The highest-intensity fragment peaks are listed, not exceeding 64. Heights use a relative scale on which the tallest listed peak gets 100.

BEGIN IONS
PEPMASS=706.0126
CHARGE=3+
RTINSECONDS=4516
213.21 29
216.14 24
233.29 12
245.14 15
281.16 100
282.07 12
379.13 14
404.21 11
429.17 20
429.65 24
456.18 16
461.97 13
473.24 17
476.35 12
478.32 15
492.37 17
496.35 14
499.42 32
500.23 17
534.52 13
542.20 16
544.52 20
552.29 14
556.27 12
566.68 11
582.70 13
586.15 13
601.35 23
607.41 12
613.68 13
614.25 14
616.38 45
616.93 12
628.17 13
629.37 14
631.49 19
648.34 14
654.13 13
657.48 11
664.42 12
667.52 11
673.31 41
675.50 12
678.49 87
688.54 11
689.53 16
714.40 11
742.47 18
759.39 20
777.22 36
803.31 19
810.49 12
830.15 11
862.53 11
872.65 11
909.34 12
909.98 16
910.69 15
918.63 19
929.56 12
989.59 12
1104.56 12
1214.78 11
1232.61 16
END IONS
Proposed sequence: LVIM[Oxidation]SATADANQLSQYLFD
P(correct): 85%
PTMs: oxidation on M4; Theoretical neutral mass: 2115.0194 Da; Precursor error: -1.6 ppm; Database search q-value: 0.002; Precursor neutral mass: 2115.016 Da
Assigned peaks:
y2	281.16
b12 2+	616.38
b13 2+	673.31
b2	213.21
b8	803.31
b17 2+ or b9	918.63
b6	631.49
b4	473.24
b11 2+	552.29
b10	989.59
b7-H2O	714.40

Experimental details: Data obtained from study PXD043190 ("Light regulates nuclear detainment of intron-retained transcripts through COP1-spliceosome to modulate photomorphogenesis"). Material from Arabidopsis thaliana was analysed. Recorded for this sample: genotype: DCS4 overexpression (Flag tag); treatment: immunoprecipitation bait DCS4 (Flag tag). Digested with trypsin. The fragmentation method was HCD, and the measurements were made on Orbitrap Fusion. Fragment tolerance: 0.5 m/z.